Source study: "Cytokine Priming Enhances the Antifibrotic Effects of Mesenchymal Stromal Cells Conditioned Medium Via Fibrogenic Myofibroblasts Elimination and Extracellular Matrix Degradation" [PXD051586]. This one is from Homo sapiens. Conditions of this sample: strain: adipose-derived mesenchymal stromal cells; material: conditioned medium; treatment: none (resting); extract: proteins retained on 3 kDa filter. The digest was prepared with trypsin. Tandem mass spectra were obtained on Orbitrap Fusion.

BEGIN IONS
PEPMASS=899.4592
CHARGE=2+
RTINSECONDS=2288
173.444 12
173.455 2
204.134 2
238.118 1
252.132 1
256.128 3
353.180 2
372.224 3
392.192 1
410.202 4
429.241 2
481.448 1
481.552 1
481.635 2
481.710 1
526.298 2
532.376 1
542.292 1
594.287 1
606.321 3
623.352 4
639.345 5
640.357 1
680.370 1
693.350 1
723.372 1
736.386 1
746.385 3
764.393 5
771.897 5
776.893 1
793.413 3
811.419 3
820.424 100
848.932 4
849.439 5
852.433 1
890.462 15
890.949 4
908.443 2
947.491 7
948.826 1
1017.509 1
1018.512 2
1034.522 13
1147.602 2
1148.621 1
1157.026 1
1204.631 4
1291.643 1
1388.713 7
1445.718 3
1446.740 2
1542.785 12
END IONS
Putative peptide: TGPPGPSGISGPP[+15.9949]GPPGPAGK, 85%; or TGPPGPSGISGPPGPP[+15.9949]GPAGK, 5%
Mods: oxidation on P13
Molecular formula: C79H124N22O26
Calculated monoisotopic mass: 1796.9057 Da
Mass error: -1.0 ppm
Explained intensity: 83%
Interpreted peaks for the first candidate:
820.424: y19^2
890.462: y10
1034.522: y12
1542.785: y18
947.491: y11
1388.713: y16
771.897: y18^2
764.393: b9
849.439: y20^2 13C
410.202: b5
890.949: precursor-17^2
1204.631: y14
848.932: y20^2
623.352: y7
793.413: y9
811.419: y19-18^2
372.224: y4
606.321: y7-17
256.128: b3
746.385: b9-18
526.298: y6
908.443: b11
204.134: y2
1147.602: y13
353.180: b4
429.241: y5
680.370: y8
594.287: b7
252.132: internal GPP
392.192: b5-18
238.118: b3-18
723.372: y17^2